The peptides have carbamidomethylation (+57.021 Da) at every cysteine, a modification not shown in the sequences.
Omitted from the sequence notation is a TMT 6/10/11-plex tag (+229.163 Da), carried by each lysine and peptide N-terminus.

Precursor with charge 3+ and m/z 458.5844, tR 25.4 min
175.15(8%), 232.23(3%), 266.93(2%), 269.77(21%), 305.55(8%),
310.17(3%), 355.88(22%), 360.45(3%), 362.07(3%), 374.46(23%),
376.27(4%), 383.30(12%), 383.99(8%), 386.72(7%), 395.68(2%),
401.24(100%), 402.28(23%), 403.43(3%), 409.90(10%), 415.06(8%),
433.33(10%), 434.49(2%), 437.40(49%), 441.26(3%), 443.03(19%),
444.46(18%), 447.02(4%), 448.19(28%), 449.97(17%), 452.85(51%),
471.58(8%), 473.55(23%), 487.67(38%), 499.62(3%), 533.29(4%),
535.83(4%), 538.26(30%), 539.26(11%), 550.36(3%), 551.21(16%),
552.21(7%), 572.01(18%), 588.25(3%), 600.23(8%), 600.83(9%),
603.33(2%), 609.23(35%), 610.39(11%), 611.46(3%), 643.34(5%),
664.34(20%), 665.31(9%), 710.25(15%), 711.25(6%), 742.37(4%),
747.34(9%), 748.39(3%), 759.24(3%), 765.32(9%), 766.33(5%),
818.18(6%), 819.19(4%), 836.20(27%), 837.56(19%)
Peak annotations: 401.24 is y3; 452.85 is precursor-18^3; 487.67 is b7^2; 609.23 is y5; 538.26 is y4; 402.28 is y3+i; 355.88 is y6^2; 664.34 is b4; 551.21 is b3; 710.25 is y6; 383.30 is b5^2; 539.26 is y4+i; 610.39 is y5+i; 409.90 is b6-18^2; 765.32 is b5; 665.31 is b4+i; 747.34 is b5-18; 600.23 is b9^2; 305.55 is y5^2; 175.15 is y1; 552.21 is b3+i; 711.25 is y6+i; 766.33 is b5+i; 533.29 is b3-18; 535.83 is b8^2; 748.39 is b5-18+i
Candidate sequences:
1. FSSITAHPER (0.99)
PTMs: only the fixed ones; Formula: C58[13C]4H97N16[15N]O18; Matched intensity: 56%; Bonds covered: 7 of 9; Protein: General transcription factor 3C polypeptide 2 (GTF3C2, Q8WUA4); Location: 377-386; Taxon: Homo sapiens; Observed mass: 1372.731 Da; Stretches of unproven order: F1-S3

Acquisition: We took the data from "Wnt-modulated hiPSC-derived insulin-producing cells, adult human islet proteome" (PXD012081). Organism: Homo sapiens. Recorded for this sample: run type: fraction series; material: hiPSC-derived pancreatic endocrine cells and adult pancreatic islets (mixed in TMT pool); extract: basic pH reversed-phase peptide fraction. Peptides were generated by digestion with trypsin. MS instrument: Orbitrap Fusion | fragmentation: CID. Fragment tolerance: 0.5 m/z.